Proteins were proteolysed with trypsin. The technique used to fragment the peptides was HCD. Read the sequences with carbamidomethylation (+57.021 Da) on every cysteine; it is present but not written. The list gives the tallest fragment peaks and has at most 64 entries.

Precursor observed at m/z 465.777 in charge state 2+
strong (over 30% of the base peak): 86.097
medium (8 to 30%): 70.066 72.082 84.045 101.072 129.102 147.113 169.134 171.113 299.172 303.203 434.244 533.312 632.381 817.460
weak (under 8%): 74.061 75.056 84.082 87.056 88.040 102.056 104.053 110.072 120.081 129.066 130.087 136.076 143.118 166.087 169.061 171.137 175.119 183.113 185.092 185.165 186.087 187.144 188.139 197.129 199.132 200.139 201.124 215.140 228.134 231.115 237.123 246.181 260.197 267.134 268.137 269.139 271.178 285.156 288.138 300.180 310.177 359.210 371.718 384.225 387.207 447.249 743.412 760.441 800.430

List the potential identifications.
1. LGQVVMGVK (prob. 99%)

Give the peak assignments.
  72.08 imm V
  84.05 imm Q-NH3
  84.08 imm K-NH3
  86.10 imm L/I
  101.07 imm Q
  104.05 imm M
  129.10 y1-H2O
  130.09 y1-NH3
  143.12 a2
  147.11 y1
  171.11 b2
  186.09 GQ internal
  200.14 QV-CO internal
  228.13 QV internal
  231.12 VM internal
  246.18 y2
  271.18 a3
  285.16 GQV internal
  288.14 VMG internal
  299.17 b3
  303.20 y3
  384.23 GQVV internal
  387.21 VVMG internal
  434.24 y4
  533.31 y5
  632.38 y6
  743.41 y7-NH3
  760.44 y7
  800.43 y8-NH3
  817.46 y8

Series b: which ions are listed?
b2 and b3.

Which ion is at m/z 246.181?
The ion y2 accounts for m/z 246.181: the last 2 residues (VK), charge 1+.

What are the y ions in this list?
y1, y2, y3, y4, y5, y6, y7 and y8.